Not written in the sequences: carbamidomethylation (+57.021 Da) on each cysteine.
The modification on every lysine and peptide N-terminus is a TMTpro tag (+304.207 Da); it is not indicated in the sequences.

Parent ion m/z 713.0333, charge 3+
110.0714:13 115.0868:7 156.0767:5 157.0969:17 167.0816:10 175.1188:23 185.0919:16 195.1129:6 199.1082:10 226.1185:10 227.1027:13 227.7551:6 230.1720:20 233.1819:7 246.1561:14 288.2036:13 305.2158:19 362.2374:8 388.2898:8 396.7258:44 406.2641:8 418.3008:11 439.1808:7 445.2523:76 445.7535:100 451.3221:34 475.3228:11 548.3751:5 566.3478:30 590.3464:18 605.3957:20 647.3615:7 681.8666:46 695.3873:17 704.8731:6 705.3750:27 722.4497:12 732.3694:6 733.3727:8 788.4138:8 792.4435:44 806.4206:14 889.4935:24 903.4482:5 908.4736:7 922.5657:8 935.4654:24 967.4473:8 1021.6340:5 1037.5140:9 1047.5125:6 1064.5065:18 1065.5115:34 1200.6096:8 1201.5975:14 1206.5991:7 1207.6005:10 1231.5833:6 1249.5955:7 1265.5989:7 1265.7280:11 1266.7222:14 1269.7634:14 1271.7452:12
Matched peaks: 305.2158 (whole tag); 362.2374 (b(1)); 396.7258 (y(4)++); 439.1808 (internal-PPED); 445.2523 (y(5)++); 451.3221 (y(1)); 475.3228 (b(2)); 566.3478 (y(2)); 590.3464 (b(3)); 695.3873 (y(3)); 705.3750 (b(4)); 788.4138 (b(5)-H2O); 792.4435 (y(4)); 806.4206 (b(5)); 889.4935 (y(5)); 935.4654 (b(6)); 1064.5065 (b(7))
Proposed peptide: GLDDTEEPSPPEDK
Reliability: high
Mods: only the fixed ones
Formula: C79[13C]14H147N17[15N]4O35
Mass error: +2.9 ppm
Cleavages seen: 12 of 13
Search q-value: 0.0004
Source protein: Serine/threonine-protein kinase D3 (PRKD3, O94806)
Taxon: Homo sapiens
Measured neutral mass: 2136.078 Da
Stretches of unproven order: P8-S9

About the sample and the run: Species sampled: Homo sapiens. Sample conditions: material: cells. The enzyme used for digestion was trypsin. Fragmentation by HCD.